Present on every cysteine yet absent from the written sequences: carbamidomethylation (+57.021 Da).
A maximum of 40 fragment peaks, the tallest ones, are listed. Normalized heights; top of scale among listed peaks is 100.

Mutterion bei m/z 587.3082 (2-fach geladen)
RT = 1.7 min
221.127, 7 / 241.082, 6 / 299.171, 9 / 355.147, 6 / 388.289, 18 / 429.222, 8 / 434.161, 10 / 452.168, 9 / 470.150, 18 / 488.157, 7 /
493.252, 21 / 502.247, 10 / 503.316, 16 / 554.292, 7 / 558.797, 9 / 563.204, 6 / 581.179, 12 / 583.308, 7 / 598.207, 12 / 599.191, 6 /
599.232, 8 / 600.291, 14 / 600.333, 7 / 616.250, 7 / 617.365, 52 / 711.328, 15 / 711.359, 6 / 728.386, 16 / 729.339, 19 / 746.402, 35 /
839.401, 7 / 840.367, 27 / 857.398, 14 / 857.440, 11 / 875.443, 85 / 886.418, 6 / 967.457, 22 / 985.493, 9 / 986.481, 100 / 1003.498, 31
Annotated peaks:
388.289  y3
503.316  y4
617.365  y5
746.402  y6
875.443  y7
1003.498  y8
502.247  y8^2
558.797  y9^2
299.171  b3
600.333  y5-17
728.386  y6-18
857.440  y7-18
429.222  y7-18^2
985.493  y8-18
986.481  y8-17
493.252  y8-18^2
488.157  int(EEND)
Likeliest peptide: GLQEENDKLK, probability 99%
Mods: none
Error: -1.6 ppm
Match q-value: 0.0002
Measured neutral mass: 1172.602 Da
Order not shown by the fragments: K8-K10

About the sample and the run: Digested with trypsin. Instrument = timsTOF Pro.